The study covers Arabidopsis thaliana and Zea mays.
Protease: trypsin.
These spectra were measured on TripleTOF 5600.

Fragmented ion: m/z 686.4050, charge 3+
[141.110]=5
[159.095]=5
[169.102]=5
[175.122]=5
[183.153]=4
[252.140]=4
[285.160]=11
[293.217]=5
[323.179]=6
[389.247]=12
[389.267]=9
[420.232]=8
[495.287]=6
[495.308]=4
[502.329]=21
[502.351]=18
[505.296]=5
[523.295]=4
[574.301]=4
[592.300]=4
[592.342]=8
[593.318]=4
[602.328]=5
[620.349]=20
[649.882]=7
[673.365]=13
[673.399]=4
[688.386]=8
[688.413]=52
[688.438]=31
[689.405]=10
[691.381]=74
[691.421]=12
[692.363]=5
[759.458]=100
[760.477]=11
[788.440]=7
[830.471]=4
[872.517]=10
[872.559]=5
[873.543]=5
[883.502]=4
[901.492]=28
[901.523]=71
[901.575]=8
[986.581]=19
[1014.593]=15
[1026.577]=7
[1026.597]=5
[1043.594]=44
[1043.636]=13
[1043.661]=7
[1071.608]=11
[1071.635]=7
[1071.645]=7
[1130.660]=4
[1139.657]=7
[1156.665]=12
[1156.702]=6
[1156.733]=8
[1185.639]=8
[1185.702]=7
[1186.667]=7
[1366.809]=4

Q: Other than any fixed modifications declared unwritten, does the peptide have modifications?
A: No modifications to list.

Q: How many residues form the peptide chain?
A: The peptide has 20 residues.

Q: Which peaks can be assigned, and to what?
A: 169.102 b2; 175.122 y1; 285.160 internal IGN; 323.179 b4; 389.247 y3; 420.232 b5; 495.287 internal PIIGN; 502.329 y4; 523.295 internal PGPATV; 574.301 b7-H2O; 592.300 b7; 673.365 b8-H2O; 688.413 y5; 689.405 y5 M+1; 691.381 b8; 759.458 y6; 788.440 b9; 872.517 y7; 883.502 b10-H2O; 901.523 b10; 986.581 y8; 1014.593 b11; 1026.577 y9-NH3; 1043.594 y9; 1043.636 a12; 1071.608 b12; 1139.657 y10-NH3; 1156.702 y10; 1185.639 b13; 1366.809 y12

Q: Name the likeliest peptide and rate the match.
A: APPGPATVPIIGNLAWLTLR
Confidence: very strong, 99%
Other candidates: n/a

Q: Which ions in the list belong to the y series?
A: y1, y3, y4, y5, y6, y7, y8, y9, y10 and y12.

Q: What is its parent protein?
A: Cytochrome P450 family 87 subfamily A polypeptide 6 (LOC100285285, C0PH19, Zea mays), residues 36 to 55 (not unique: other genes encoding it, 1).